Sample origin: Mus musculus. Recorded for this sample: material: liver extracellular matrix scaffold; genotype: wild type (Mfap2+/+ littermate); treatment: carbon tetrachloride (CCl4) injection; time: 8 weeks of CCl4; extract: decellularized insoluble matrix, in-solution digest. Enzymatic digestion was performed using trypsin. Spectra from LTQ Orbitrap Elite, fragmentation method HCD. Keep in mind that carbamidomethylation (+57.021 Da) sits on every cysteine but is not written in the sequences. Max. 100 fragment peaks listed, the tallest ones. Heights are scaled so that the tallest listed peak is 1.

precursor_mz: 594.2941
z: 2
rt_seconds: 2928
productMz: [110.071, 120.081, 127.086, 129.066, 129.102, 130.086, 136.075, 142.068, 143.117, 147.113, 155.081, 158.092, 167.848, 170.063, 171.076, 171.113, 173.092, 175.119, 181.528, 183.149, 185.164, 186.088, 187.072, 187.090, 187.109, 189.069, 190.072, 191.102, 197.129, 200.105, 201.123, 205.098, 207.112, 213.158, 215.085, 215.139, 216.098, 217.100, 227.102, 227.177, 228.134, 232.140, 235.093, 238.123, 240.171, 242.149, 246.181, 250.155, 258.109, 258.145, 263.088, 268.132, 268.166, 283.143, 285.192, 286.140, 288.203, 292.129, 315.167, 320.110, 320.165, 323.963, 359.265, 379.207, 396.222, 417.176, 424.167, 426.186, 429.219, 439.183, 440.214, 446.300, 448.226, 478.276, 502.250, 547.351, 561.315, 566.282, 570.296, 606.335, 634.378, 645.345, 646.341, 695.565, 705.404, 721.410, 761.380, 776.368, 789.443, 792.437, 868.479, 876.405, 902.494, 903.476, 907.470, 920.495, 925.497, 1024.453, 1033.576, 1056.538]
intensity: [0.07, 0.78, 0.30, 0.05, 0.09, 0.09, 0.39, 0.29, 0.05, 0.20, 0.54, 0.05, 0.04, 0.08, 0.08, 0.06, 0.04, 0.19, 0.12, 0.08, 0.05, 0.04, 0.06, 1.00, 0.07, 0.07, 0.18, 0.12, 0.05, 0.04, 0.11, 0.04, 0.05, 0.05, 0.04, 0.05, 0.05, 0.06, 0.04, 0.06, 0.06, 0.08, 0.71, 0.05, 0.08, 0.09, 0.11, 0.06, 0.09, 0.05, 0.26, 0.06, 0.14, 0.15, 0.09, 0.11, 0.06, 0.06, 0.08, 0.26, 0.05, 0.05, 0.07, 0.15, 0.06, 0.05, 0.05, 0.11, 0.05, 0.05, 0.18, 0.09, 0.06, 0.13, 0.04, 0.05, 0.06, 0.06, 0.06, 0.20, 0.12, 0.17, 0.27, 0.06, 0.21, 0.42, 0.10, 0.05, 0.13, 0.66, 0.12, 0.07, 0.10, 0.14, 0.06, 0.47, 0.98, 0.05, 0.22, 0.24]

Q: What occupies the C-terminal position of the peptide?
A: That is lysine (K).

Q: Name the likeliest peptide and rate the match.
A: MMGFSSTSLVK
Probability: 0.99

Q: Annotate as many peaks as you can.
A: 147.113 (y1) | 246.181 (y2) | 359.265 (y3) | 446.300 (y4) | 547.351 (y5) | 634.378 (y6) | 721.410 (y7) | 868.479 (y8) | 925.497 (y9) | 1056.538 (y10) | 263.088 (b2) | 320.110 (b3) | 129.102 (y1-18) | 130.086 (y1-17) | 235.093 (a2) | 292.129 (internal GFS) | 120.081 (imm. F)
Likely also present: GPLQSVQVFGR, 2+, precursor 594.33. Ions: 155.081 (b2) | 175.119 (y1) | 232.140 (y2) | 268.166 (b3) | 379.207 (y3) | 396.222 (b4) | 478.276 (y4) | 606.335 (y5) | 705.404 (y6) | 792.437 (y7) | 920.495 (y8) | 1033.576 (y9)